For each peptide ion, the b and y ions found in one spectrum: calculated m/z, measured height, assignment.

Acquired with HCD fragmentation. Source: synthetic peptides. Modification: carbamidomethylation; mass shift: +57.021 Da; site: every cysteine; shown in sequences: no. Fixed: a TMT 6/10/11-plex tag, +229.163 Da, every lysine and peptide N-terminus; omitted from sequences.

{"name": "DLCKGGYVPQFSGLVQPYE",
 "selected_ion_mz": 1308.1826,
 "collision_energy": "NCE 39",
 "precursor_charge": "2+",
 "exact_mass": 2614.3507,
 "m_z": [148.060,311.124,345.197,408.177,458.281,536.235,618.312,724.902,788.932,862.466,905.982,934.492,975.570,991.034,1032.591,1089.613,1252.676,1351.744,1576.856],
 "intensity": [12,100,60,55,19,3,16,7,45,11,8,16,16,4,14,38,75,48,3],
 "assignment": ["y1","y2","b1","y3","b2","y4","b3","b9++","b10++","b11++","b12++","b13++","b4","b14++","b5","b6","b7","b8","b10"]}

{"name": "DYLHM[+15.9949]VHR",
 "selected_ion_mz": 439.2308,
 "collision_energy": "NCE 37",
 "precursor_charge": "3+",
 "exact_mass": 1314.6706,
 "m_z": [175.119,312.178,345.197,348.174,379.705,411.246,453.223,508.260,558.282,621.345,695.341,758.403],
 "intensity": [43,16,52,4,27,32,4,100,8,96,2,5],
 "assignment": ["y1","y2","b1","y5++","b4++","y3","b5++","b2","y4","b3","y5","b4"]}

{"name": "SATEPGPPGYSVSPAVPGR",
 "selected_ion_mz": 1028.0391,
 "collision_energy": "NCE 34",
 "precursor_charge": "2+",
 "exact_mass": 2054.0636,
 "m_z": [175.119,317.202,329.193,388.239,428.262,489.287,499.299,596.352,618.330,642.341,683.383,715.382,719.378,772.404,782.452,869.484,1023.531,1032.547,1089.569,1186.594,1273.626,1283.674,1340.696,1372.695,1437.749,1459.727,1566.791,1627.817,1667.839,1726.885,1738.876],
 "intensity": [5,12,44,17,4,25,1,16,100,15,11,6,8,20,3,11,2,3,4,13,3,13,7,4,71,4,4,2,4,4,2],
 "assignment": ["y1","b1","y3","b2","y4","b3","y5","y6","b4","y13++","y7","b5","y15++","b6","y8","y9","b9","y10","y11","b10","b11","y13","y14","b12","y15","b13","y16","b15","y17","b16","y18"]}

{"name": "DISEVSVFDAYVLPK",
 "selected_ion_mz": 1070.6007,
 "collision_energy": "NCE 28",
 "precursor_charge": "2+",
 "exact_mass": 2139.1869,
 "m_z": [345.197,376.276,458.281,473.328,545.313,586.413,674.356,685.481,773.424,848.544,860.456,919.581,959.525,1034.608,1106.593,1181.677,1221.620,1280.745,1292.657,1367.777,1455.720,1466.846,1554.789,1667.873,1682.920],
 "intensity": [8,5,8,100,4,26,12,10,19,6,10,17,13,6,7,11,19,3,9,8,9,3,12,15,2],
 "assignment": ["b1","y1","b2","y2","b3","y3","b4","y4","b5","y5","b6","y6","b7","y7","b8","y8","b9","y9","b10","y10","b11","y11","b12","b13","y13"]}